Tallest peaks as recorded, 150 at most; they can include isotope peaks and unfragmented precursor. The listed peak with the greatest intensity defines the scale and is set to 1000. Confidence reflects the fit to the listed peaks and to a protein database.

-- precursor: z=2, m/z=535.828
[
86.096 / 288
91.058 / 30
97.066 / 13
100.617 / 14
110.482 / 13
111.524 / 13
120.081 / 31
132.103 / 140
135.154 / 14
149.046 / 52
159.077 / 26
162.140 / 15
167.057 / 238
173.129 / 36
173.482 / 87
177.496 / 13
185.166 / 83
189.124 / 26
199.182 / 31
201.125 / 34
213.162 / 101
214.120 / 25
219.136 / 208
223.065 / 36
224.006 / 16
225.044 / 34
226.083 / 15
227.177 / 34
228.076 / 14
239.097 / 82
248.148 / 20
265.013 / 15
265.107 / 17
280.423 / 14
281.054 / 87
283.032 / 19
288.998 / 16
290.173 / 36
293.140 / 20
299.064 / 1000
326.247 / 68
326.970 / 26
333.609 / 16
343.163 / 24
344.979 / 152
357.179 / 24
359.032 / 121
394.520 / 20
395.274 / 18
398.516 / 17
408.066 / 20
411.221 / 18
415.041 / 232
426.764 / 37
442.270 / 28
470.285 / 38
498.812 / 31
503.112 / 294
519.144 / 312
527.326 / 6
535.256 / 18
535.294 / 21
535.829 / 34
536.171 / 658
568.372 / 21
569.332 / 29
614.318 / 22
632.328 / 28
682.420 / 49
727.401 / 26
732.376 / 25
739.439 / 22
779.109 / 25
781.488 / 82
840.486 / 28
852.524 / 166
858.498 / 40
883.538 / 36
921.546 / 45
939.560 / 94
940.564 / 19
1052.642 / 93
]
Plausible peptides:
  VLLIENVASL (99%)
Modifications: none | Share of listed intensity explained: 27% | Bond coverage: 8 of 9 | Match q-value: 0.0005 | Protein's organism: Homo sapiens | Neutral mass: 1069.641 Da
Identified fragments: 86.096 [imm L/I], 132.103 [y1], 185.166 [a2], 201.125 [y2-18], 213.162 [b2], 219.136 [y2], 290.173 [y3], 326.247 [b3], 343.163 [internal ENV], 357.179 [internal IEN], 535.829 [prec^2+], 568.372 [b5], 614.318 [y6-18], 632.328 [y6], 682.420 [b6], 727.401 [y7-18], 781.488 [b7], 840.486 [y8-18], 852.524 [b8], 858.498 [y8], 921.546 [b9-18], 939.560 [b9], 940.564 [b9 isotope]

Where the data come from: The analysed material came from Homo sapiens. Measurement was carried out with no protease digestion. Mass spectrometer: Orbitrap Fusion.